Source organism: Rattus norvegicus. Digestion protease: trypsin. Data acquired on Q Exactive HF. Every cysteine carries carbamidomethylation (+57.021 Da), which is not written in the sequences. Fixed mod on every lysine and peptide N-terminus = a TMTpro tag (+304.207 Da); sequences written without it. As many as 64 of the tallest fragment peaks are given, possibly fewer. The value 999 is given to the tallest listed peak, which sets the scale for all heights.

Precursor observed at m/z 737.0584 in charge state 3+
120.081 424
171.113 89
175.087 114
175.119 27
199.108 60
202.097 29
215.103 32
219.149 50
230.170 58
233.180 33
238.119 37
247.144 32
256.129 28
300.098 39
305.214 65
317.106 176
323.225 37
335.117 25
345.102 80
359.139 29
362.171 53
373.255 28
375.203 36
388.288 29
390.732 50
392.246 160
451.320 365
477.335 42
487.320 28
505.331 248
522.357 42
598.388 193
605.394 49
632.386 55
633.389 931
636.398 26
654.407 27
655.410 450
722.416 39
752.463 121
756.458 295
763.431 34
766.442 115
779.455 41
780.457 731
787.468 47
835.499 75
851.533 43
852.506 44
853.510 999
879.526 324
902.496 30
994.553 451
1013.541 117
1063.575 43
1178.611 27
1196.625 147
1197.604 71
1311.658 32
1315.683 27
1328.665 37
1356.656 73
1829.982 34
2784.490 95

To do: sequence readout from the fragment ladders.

The uncharged mass of the precursor at m/z 737.0584 (3+) is 2208.153 Da.

y ions read from the C-terminal end; the starting point is water plus a proton (19.018):
y1 451.320: +432.302 = K(+304.21)
y2 598.388: +147.068 = F
y3 655.410: +57.022 = G
y4 756.458: +101.048 = T
y5 853.510: +97.052 = P
y6 1013.541: +160.031 = C(+57.02)
From the final y ion to the whole peptide (MH+): 1195.62 = a gap (residues unknown)

Starting from a proton (1.007), the b series reads from the N-terminus:
b1 392.246: +391.239 = S with the terminal +304.21
b2 505.331: +113.085 = L/I
b3 633.389: +128.058 = Q
b4 780.457: +147.068 = F
b5 879.526: +99.069 = V
b6 994.553: +115.027 = D
b(n) 1196.625: +202.072 = a gap that may be A + M, or D + S (this step gives no order)
b(n) 1356.656: +160.031 = C(+57.02)

The steps fix SLQFVD[202.072 Da]CPTGFK, where a mass stands for residues that they leave open. L stands for leucine or isoleucine, which have the same mass.

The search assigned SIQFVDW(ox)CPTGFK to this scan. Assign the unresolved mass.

202.072: W(ox), 202.074 by calculation
Peptide mass: 2208.153 Da (calculated).

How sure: strong, 90%
Marked peaks: 120.081 -> imm(F) | 171.113 -> int PT-28 | 199.108 -> int PT | 215.103 -> int VD | 219.149 -> int FV-28 | 238.119 -> int PTG-18 | 247.144 -> int FV | 256.129 -> int PTG | 305.214 -> tag ion | 359.139 -> int CPT | 362.171 -> int FVD | 375.203 -> int QFV | 392.246 -> b1 | 451.320 -> y1 | 477.335 -> a2 | 487.320 -> b2-18 | 505.331 -> b2 | 598.388 -> y2 | 605.394 -> a3 | 633.389 -> b3 | 655.410 -> y3 | 752.463 -> a4 | 756.458 -> y4 | 763.431 -> b4-17 | 780.457 -> b4 | 835.499 -> y5-18 | 851.533 -> a5 | 853.510 -> y5 | 879.526 -> b5 | 994.553 -> b6 | 1013.541 -> y6 | 1178.611 -> b7-18 | 1196.625 -> b7 | 1197.604 -> y7-18 | 1328.665 -> a8 | 1356.656 -> b8